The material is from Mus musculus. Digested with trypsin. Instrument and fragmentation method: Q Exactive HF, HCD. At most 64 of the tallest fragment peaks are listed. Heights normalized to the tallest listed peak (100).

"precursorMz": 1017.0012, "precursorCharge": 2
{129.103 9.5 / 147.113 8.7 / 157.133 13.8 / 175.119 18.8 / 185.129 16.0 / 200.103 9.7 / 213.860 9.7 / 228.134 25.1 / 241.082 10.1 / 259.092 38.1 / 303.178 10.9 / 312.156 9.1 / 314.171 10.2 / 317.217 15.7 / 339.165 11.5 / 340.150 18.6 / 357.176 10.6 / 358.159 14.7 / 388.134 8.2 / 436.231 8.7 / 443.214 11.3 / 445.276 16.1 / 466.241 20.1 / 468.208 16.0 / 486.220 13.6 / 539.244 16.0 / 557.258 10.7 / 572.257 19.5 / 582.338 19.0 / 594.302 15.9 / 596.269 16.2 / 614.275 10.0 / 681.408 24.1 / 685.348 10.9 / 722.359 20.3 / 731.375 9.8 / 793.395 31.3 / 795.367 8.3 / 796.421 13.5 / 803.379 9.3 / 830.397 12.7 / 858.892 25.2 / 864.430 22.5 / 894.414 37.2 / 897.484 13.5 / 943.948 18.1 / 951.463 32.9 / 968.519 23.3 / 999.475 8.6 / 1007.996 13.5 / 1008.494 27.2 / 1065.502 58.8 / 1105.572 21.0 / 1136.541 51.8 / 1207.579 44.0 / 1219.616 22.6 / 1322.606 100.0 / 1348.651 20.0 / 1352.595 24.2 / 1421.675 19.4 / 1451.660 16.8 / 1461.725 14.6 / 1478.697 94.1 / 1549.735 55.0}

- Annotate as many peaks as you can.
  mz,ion
129.103,y1-H2O+
147.113,y1+
157.133,a2+
185.129,b2+
200.103,int(QA)
241.082,int(EE-H2O)
259.092,int(EE)
314.171,b3+
317.217,y3+
339.165,int(IEN-H2O)
357.176,int(IEN)
388.134,int(EEE)
436.231,int(VHQA)
443.214,b4+
445.276,y4+
486.220,int(EIEN)
572.257,b5+
582.338,y5+
681.408,y6+
685.348,b6+
731.375,y13++
796.421,y7+
858.892,b15++
894.414,b16++
897.484,y8+
943.948,b17++
968.519,y9+
1007.996,parent-H2O++
1008.494,parent-NH3++
1105.572,y10+
1219.616,y11+
1348.651,y12+
1352.595,b12+
1451.660,b13+
1461.725,y13+

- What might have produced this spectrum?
  1. ALEEEIENHATDVHQAVK, almost certain, 99%

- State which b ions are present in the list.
  b2, b3, b4, b5, b6, b12, b13, b15, b16 and b17.